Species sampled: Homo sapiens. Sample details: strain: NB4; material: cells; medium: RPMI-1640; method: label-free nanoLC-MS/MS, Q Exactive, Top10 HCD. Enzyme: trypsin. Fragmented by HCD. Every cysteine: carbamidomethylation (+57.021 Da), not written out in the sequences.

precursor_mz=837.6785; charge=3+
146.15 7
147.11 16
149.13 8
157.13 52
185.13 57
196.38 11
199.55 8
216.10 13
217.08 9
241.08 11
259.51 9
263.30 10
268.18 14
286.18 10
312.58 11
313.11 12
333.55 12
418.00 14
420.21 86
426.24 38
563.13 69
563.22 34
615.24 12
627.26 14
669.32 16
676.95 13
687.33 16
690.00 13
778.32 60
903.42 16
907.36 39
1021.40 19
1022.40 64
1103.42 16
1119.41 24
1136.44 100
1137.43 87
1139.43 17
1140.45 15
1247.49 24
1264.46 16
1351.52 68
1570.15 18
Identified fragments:
mz,ion
147.11,y1
420.21,y4
778.32,y7
907.36,y8
1022.40,y9
1136.44,y10
1351.52,y12
185.13,b2
286.18,b3
687.33,b8
903.42,b10
1119.41,y10-NH3
426.24,b5-H2O
669.32,b8-H2O
157.13,a2
216.10,internal-QS
217.08,internal-SE
Proposed peptide: ALTSADGASEEQSQNDEDN[Deamidated]QGSEK (confidence 45%); ALTSADGASEEQSQNDEDNQ[Deamidated]GSEK (confidence 45%)
The peaks do not settle the modification site.
Source protein: Small ribosomal subunit protein mS27 (MRPS27, Q92552)
Location: 289-312
Observed mass: 2510.014 Da